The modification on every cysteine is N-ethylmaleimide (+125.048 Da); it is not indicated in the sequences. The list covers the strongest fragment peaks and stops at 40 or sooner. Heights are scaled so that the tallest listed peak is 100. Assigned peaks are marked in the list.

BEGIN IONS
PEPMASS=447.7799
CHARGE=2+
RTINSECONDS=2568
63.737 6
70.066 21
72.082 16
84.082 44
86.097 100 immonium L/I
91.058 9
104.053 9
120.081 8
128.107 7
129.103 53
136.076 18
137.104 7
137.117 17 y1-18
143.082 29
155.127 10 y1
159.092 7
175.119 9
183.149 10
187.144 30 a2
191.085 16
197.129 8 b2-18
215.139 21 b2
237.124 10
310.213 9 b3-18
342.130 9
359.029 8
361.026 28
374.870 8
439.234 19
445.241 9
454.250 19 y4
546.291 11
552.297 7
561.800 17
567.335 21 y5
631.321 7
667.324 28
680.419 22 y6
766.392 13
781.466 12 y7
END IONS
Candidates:
1. ITIIGNQK[Label:13C(6)15N(2)] (prob. 99%)
PTMs: a heavy SILAC label on K8 | Mass error: +3.0 ppm | Bonds covered: 5 of 7 | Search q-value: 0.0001 | From protein: Tudor and KH domain-containing protein homolog (papi, Q9VQ91) | Residues: 183-190 | Protein's organism: Drosophila melanogaster | Observed mass: 893.545 Da

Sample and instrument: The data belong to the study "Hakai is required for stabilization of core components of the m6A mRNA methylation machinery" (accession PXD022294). Taxon: Drosophila melanogaster. Recorded for this sample: strain: S2R+; material: cells; silac mix: Hakai knockdown (heavy) vs lacZ control knockdown (light), forward. Peptides were generated by digestion with trypsin. Acquired on Q Exactive Plus with HCD.